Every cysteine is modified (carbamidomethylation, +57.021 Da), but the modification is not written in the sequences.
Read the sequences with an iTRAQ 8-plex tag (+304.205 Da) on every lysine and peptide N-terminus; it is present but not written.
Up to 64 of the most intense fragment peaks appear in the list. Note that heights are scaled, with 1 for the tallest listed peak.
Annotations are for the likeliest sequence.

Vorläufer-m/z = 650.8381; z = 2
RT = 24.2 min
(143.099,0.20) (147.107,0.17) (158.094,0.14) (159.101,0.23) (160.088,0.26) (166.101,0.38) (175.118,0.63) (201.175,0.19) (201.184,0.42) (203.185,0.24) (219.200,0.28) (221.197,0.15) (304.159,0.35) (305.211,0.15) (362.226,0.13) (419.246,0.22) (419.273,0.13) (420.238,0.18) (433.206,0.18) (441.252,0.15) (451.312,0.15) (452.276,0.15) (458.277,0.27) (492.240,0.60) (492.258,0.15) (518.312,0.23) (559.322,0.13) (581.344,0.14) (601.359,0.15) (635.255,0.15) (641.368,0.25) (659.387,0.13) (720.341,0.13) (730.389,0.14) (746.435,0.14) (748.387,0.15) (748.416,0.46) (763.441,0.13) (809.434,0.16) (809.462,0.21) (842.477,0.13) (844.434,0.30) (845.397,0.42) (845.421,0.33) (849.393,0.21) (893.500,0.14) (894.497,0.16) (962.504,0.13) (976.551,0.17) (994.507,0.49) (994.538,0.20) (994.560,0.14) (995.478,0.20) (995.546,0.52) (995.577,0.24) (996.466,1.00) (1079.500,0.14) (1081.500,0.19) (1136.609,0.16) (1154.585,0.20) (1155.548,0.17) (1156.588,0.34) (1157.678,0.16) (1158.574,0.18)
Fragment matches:
ion	m/z
y1 +R	175.118
y2 +E	304.159
y4 +TS	492.240
y6 +LD	720.341
y7 +E	849.393
b1 +F	452.276
b4 +ELD	809.434
y1-17	158.094
whole tag	305.211
Possible identities:
  FELDTSER, probability 0.99
Modifications: only the fixed ones
Intensity explained: 17%
Neutral mass: 1299.662 Da

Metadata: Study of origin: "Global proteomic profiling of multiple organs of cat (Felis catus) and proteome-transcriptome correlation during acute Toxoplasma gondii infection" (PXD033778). The material is from Felis catus. enzyme=trypsin. The instrument used was TripleTOF 5600.